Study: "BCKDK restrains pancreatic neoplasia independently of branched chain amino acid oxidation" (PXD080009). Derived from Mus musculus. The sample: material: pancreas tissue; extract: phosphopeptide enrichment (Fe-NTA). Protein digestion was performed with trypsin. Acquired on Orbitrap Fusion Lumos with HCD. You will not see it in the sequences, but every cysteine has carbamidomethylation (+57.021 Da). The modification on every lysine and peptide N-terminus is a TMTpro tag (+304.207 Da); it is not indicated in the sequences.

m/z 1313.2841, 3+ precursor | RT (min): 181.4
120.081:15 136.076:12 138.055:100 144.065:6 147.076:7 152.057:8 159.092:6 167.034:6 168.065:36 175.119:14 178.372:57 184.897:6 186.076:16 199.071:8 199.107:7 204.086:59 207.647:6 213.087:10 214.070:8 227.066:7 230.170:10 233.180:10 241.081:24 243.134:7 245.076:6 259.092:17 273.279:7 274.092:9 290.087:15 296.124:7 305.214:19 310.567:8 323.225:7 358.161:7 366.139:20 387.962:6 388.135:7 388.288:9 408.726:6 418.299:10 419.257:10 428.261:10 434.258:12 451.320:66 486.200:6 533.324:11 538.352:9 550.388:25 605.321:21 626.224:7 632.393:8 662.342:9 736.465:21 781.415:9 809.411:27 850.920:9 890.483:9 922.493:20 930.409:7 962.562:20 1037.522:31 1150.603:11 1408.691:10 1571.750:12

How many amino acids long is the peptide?
29 amino acid residues.

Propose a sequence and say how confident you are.
NADGFIDLEEYIGDMYSHDGNADEPEWVK [99%]

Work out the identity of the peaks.
120.08 [Imm-F], 136.08 [Imm-Y], 159.09 [Imm-W], 305.21 [whole tag], 358.16 [int DLE], 419.26 [b1], 451.32 [y1], 550.39 [y2], 605.32 [b3], 662.34 [b4], 736.47 [y3], 781.42 [a5], 809.41 [b5], 850.92 [y12^2], 922.49 [b6], 962.56 [y5], 1037.52 [b7], 1150.60 [b8], 1408.69 [b10], 1571.75 [b11]

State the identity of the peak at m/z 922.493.
m/z: 922.493 | Ion: b6 | Description: the first 6 residues (NADGFI), charge 1+

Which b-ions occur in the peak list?
b1, b3, b4, b5, b6, b7, b8, b10 and b11.

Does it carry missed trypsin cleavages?
Zero.

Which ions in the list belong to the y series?
y1, y2, y3, y5 and y12.